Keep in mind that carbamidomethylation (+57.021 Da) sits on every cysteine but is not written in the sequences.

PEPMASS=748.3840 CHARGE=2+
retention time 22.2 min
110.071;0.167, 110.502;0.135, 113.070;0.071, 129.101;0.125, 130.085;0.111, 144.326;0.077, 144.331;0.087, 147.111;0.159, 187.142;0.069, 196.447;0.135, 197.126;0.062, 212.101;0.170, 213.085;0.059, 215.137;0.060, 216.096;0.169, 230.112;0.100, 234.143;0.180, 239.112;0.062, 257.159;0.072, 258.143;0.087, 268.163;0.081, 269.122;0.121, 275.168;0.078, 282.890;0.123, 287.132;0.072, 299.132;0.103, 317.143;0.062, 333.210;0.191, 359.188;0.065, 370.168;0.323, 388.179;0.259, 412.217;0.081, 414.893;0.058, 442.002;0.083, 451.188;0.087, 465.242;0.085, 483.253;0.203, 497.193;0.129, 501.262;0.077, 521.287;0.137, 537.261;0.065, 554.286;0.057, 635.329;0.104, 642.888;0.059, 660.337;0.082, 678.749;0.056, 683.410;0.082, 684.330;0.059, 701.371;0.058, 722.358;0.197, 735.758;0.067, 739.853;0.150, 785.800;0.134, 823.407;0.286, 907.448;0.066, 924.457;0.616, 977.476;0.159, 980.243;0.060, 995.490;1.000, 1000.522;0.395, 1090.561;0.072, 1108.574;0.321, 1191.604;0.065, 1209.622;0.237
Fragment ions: y1 at 147.111; y2 at 234.143; y3 at 333.210; y5 at 521.287; y6 at 635.329; y7 at 722.358; y8 at 823.407; y9 at 924.457; y10 at 995.490; y11 at 1108.574; y12 at 1209.622; b3 at 287.132; b4 at 388.179; b5 at 501.262; y1-18 at 129.101; y1-17 at 130.085; y10-18 at 977.476; y11-18 at 1090.561; y12-18 at 1191.604; y13-18^2 at 660.337; b3-18 at 269.122; b4-18 at 370.168; b5-18 at 483.253; b6-18 at 554.286; int(TL-28) at 187.142; int(TL-18) at 197.126; int(QT-18) at 212.101; int(TL) at 215.137; int(SQ) at 216.096; int(QT) at 230.112; int(SQT-18) at 299.132; int(SQT) at 317.143
Rank 1: ASQTLATTSNSTVSK
How sure: 99%
Mods: none
Molecular formula: C60H106N18O26
Calculated mass: 1494.7526 Da
Explained intensity: 66%
Bond coverage: 11 of 14
Protein: Ubiquitin associated protein 2b (LOC115581831, A0A671VN86)
Residues: 375-389

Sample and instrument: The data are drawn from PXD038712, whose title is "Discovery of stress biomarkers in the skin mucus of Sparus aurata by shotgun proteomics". Sample species: Sparus aurata. The sample: material: skin mucus; treatment: repeated net-handling. Peptides were generated by digestion with trypsin. Data acquired on Q Exactive.